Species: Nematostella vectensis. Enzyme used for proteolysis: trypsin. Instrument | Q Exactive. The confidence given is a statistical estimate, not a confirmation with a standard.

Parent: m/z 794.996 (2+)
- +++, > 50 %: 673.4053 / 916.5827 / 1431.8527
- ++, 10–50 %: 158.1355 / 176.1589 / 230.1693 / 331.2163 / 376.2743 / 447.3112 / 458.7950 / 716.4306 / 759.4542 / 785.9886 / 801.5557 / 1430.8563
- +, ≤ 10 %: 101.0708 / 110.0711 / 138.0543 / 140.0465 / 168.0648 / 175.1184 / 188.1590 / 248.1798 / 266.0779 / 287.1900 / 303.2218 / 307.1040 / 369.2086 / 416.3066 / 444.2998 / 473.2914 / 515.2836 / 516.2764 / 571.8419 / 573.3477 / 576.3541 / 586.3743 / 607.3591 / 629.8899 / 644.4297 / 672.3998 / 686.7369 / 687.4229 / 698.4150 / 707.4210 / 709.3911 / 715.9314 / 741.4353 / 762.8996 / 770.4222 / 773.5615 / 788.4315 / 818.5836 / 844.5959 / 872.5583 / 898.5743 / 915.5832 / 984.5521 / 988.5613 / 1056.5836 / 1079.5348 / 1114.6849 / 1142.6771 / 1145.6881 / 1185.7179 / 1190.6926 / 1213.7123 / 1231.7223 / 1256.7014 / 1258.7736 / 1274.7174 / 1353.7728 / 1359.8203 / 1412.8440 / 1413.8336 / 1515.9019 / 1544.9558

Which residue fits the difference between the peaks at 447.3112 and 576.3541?
It works out to 129.0429, which fits glutamate (E) (residue mass 129.0426).

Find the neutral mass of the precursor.
(m/z − 1.00728) × 2 = 1587.977 Da.

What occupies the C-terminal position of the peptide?
The residue is lysine (K).

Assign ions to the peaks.
376.2743 y1 | 447.3112 y2 | 576.3541 y3 | 673.4053 y4 | 788.4315 y5 | 1145.6881 y6 | 573.3477 y6²⁺ | 1258.7736 y7 | 629.8899 y7²⁺ | 331.2163 b1 | 444.2998 b2 | 801.5557 b3 | 916.5827 b4 | 458.7950 b4²⁺ | 1142.6771 b6 | 571.8419 b6²⁺ | 1213.7123 b7 | 607.3591 b7²⁺ | 770.4222 y5-H2O | 898.5743 b4-H2O | 303.2218 a1 | 416.3066 a2 | 773.5615 a3 | 1114.6849 a6 | 1185.7179 a7 | 785.9886 precursor-H2O²⁺ | 473.2914 internal K[TMT6plex]D | 586.3743 internal IK[TMT6plex]D | 230.1693 whole tag

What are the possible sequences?
[TMT6plex]-TIK[TMT6plex]DPEAK[TMT6plex], probability 99%

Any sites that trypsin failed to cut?
1; cleavage was missed after K3.

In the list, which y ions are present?
y1, y2, y3, y4, y5, y6 and y7.